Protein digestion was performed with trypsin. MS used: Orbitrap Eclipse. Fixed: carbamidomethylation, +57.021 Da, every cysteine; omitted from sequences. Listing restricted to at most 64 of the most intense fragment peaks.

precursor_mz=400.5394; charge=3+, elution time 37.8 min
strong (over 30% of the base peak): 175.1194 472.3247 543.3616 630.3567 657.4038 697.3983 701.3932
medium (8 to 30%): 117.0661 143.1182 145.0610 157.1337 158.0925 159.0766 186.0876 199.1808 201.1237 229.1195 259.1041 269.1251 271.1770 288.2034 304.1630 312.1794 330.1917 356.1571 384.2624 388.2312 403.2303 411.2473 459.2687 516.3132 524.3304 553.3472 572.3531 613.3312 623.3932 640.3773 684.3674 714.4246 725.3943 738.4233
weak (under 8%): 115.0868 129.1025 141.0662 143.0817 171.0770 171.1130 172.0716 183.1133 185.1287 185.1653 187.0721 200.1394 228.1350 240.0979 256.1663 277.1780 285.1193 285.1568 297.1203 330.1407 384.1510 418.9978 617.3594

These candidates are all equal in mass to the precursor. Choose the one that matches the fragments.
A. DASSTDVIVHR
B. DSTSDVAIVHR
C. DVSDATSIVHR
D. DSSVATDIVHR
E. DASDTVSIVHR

(A)
Tally of matched b and y ions: 7 for A, 4 for B, 4 for C, 4 for D and 5 for E.

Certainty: 0.99
Explained peaks:
158.0925  y1-NH3
159.0766  a2
175.1194  y1
187.0721  b2
312.1794  y2
411.2473  y3
524.3304  y4
623.3932  y5
738.4233  y6
Further peaks fit a co-eluting peptide: SGNAALLR/2 at m/z 401.23, with b2 145.0610, b3 259.1041, y2 288.2034, b4 330.1407, y4 472.3247, y5 543.3616, y6 657.4038, y7 714.4246